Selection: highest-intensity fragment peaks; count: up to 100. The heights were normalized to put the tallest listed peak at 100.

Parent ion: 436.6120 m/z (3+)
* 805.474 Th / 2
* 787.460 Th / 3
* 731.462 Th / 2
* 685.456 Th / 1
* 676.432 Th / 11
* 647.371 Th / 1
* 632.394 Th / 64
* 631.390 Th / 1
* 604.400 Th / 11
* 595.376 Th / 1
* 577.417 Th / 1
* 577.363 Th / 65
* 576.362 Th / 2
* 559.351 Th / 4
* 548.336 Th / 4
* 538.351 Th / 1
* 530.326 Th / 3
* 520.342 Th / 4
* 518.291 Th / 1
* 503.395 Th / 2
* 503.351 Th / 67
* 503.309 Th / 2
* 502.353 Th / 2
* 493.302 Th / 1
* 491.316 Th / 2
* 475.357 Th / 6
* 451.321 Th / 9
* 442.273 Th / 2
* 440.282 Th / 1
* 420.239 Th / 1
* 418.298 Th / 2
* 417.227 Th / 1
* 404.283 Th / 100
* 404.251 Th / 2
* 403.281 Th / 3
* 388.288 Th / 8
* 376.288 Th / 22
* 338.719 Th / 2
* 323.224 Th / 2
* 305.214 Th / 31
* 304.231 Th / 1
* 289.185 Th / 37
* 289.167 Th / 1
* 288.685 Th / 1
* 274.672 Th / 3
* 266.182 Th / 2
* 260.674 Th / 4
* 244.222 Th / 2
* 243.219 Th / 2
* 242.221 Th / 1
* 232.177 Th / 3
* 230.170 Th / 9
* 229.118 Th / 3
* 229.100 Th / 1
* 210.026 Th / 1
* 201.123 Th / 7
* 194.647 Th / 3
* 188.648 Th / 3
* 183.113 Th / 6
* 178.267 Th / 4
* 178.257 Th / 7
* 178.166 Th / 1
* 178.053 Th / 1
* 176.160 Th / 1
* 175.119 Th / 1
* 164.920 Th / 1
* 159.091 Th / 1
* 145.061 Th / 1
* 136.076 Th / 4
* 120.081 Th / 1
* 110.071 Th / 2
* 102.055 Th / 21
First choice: (tmtpro)-VVEVGS(-h2o)K(tmtpro)
ID confidence: 85%
PTMs: a TMTpro tag on the N-terminus, dehydration on S6 and a TMTpro tag on K7
Chemical formula: C47[13C]14H104N10[15N]4O16
Calculated mass: 1306.8106 Da
Error: +2.7 ppm
Explained intensity: 81%
Protein match: Pyruvate kinase PKM (Pkm, P52480)
Location: 167-173
Protein's organism: Mus musculus
Measured neutral mass: 1306.814 Da
Stretches of unproven order: none
Fragment ions: 451.321 y1, 520.342 y2, 260.674 y2++, 577.363 y3, 289.185 y3++, 676.432 y4, 338.719 y4++, 805.474 y5, 404.283 b1, 503.351 b2, 632.394 b3, 731.462 b4, 559.351 y3-H2O, 787.460 y5-H2O, 376.288 a1, 475.357 a2, 604.400 a3, 201.123 internal VE-CO, 229.118 internal VE, 102.055 Imm-E, 305.214 whole tag

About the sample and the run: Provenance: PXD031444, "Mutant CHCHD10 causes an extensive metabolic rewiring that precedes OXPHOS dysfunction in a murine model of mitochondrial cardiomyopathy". This sample is of Mus musculus origin. The sample: material: heart. Protease for the digest: trypsin. Peptides were fragmented with HCD and the spectra were recorded on Orbitrap Fusion Lumos.